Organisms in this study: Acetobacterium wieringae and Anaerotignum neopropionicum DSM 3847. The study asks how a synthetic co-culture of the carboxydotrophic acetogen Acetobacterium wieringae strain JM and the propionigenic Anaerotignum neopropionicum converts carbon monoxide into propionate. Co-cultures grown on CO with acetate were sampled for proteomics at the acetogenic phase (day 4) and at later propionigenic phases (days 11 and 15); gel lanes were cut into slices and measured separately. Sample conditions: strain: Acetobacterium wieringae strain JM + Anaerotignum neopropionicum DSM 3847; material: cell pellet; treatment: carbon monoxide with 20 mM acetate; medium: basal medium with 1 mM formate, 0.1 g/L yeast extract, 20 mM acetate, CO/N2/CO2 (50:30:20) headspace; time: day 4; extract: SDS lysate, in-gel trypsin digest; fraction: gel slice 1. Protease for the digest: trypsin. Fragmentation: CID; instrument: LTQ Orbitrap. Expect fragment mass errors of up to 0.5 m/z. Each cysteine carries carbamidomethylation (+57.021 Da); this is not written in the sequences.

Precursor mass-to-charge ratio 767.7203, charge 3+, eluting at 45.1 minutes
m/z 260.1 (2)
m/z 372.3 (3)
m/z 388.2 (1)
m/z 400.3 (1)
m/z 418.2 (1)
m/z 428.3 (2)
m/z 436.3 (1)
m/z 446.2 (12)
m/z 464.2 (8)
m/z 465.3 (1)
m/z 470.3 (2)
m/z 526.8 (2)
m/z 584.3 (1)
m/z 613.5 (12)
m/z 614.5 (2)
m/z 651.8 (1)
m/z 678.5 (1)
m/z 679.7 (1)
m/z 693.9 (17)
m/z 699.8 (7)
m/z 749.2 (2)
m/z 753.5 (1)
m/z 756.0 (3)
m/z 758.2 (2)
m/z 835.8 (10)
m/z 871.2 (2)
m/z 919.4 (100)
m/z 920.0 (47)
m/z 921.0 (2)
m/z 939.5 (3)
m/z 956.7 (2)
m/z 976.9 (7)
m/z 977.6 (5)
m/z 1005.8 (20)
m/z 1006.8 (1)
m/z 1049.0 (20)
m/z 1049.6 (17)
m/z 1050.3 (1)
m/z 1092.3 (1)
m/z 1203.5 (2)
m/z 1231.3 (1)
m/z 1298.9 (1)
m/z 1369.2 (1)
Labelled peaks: 372.3 (y4); 446.2 (b5-18); 464.2 (b5); 465.3 (b5+i); 613.5 (y17(3+)); 693.9 (y20-18(3+)); 699.8 (y20(3+)); 835.8 (y15(2+)); 919.4 (y17(2+)); 939.5 (y9); 976.9 (y18(2+)); 1005.8 (y19(2+)); 1049.0 (y20(2+))
Candidate peptides:
1) GFSGDPAPFIMELPAYHVPGAK (90%)
Mods: none
Elemental formula: C108H157N25O29S
Calculated monoisotopic mass: 2300.1300 Da
Mass error: +3.9 ppm
Matched intensity: 66%
Cleavages seen: 7 of 21
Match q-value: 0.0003
Order not shown by the fragments: G1-F2, P6-A7, P8-L13, P14-V18, P19-K22